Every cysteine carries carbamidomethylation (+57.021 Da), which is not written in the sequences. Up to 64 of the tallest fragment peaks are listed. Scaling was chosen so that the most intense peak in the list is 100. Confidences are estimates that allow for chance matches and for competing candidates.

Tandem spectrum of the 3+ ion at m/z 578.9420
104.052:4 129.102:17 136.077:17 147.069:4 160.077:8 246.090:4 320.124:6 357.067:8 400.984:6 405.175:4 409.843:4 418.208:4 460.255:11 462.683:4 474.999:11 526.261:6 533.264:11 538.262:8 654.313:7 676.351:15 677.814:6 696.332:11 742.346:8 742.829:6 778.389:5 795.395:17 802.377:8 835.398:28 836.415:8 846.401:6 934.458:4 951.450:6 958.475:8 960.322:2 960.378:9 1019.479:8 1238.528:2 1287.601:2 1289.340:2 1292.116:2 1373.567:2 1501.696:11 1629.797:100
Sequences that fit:
1. KFQGSMVGGEFEGFSK: 0.90
Mods: none
Precursor error: -2.4 ppm
Explained intensity: 24%
Bond coverage: 4 of 15
Stretches of unproven order: K1-V7, G9-G13, S15-K16
Matched peaks: 778.389 -> b7, 835.398 -> b8, 418.208 -> b8++, 677.814 -> b13++, 1501.696 -> b14, 129.102 -> y1-H2O, 696.332 -> y6-H2O, 742.346 -> b14-H2O++, 742.829 -> b14-NH3++, 104.052 -> immonium M

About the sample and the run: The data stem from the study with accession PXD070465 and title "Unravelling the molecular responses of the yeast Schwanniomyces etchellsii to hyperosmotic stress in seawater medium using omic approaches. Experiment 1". Sample conditions: organism: Schwanniomyces etchellsii; strain: CECT 11406; material: yeast cells. The peptides come from proteins digested with trypsin. MS instrument: TripleTOF 6600+.